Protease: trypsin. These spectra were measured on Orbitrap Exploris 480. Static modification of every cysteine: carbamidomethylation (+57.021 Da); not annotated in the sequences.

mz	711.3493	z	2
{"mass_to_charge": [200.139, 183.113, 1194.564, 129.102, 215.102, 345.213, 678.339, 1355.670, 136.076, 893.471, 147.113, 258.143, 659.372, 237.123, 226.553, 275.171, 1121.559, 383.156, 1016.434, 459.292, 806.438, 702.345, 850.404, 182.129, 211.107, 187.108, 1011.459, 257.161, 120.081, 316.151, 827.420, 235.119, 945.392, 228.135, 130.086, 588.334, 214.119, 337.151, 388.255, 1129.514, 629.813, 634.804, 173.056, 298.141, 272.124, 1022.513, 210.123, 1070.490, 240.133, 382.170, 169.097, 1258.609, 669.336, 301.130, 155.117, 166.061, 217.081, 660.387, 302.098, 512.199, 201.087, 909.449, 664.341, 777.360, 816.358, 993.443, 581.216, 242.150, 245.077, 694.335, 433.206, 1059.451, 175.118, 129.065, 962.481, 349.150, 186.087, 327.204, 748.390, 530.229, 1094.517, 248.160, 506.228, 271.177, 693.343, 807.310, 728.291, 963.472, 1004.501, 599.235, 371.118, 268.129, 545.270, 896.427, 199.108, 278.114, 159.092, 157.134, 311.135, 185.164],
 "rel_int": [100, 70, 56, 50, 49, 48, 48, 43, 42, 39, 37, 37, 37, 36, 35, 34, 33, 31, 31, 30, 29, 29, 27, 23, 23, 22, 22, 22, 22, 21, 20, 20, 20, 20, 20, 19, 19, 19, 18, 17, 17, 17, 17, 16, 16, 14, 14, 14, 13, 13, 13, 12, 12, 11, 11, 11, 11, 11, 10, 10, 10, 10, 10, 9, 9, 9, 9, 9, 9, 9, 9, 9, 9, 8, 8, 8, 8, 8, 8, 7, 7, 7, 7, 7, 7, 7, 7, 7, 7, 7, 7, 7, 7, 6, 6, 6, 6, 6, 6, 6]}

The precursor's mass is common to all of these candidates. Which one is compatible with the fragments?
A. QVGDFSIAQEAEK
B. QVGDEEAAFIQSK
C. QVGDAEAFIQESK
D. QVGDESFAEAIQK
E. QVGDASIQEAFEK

D, sequence QVGDESFAEAIQK.

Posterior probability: 99%
Assignments: 200.139 = a2, 1194.564 = y11, 129.102 = y1-18, 893.471 = y8, 147.113 = y1, 258.143 = y2-17, 659.372 = y6, 275.171 = y2, 383.156 = b4-17, 1016.434 = b10-18, 459.292 = y4, 806.438 = y7, 702.345 = precursor-18^2+, 211.107 = b2-17, 257.161 = a3, 120.081 = imm. F, 945.392 = b9-18, 228.135 = b2, 130.086 = y1-17, 588.334 = y5, 388.255 = y3, 1129.514 = b11-18, 272.124 = internal VGD, 1022.513 = y9, 210.123 = b2-18, 382.170 = b4-18, 302.098 = internal GDE, 512.199 = b5-17, 816.358 = b8-18, 1004.501 = y9-18, 599.235 = b6-17, 268.129 = b3-17